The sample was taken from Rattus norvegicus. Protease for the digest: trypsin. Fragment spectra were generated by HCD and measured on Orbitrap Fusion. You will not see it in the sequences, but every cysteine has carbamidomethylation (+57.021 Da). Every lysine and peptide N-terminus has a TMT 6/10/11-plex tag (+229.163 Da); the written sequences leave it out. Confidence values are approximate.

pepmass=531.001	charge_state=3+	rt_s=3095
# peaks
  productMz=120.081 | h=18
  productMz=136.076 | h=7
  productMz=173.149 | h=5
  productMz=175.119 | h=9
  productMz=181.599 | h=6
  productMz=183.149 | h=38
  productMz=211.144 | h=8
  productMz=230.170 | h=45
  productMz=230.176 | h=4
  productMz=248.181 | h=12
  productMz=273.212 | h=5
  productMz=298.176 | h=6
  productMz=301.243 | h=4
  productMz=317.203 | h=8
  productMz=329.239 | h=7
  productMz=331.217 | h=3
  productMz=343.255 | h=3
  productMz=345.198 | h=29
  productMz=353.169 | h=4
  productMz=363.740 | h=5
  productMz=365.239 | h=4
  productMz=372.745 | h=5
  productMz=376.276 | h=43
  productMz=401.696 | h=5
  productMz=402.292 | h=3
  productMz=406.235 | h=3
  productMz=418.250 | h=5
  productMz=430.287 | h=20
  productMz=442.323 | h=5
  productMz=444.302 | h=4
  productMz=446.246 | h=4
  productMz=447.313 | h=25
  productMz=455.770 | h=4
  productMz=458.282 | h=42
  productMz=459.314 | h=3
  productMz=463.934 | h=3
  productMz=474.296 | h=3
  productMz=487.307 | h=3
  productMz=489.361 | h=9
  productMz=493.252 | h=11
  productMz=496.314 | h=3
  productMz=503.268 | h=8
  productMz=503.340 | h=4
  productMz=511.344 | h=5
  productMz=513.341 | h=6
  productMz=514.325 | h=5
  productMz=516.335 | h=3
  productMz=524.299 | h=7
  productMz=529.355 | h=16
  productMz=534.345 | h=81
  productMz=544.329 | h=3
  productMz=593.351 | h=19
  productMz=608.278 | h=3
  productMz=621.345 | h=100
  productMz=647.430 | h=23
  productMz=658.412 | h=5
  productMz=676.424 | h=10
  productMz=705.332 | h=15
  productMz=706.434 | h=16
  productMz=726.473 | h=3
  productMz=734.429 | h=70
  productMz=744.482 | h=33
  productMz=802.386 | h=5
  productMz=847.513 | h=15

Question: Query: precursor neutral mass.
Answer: In daltons, 1589.981, from (m/z − 1.00728) × 3.

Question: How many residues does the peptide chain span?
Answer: The peptide has 10 residues.

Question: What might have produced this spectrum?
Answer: {"DLYLIPLSAK": 0.99}

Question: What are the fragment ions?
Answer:
  136.076 imm Y
  183.149 int(IP-28)
  211.144 int(IP)
  230.170 whole tag
  298.176 int(PLS)
  317.203 a1
  345.198 b1
  363.740 y5-18(2+)
  372.745 y5(2+)
  376.276 y1
  430.287 a2
  447.313 y2
  458.282 b2
  516.335 y3-18
  534.345 y3
  593.351 a3
  621.345 b3
  647.430 y4
  706.434 a4
  726.473 y5-18
  734.429 b4
  744.482 y5
  847.513 b5

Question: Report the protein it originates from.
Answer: Death-inducer obliterator 1 (Dido1, A0A8I5ZXE0), residues 1155 to 1164.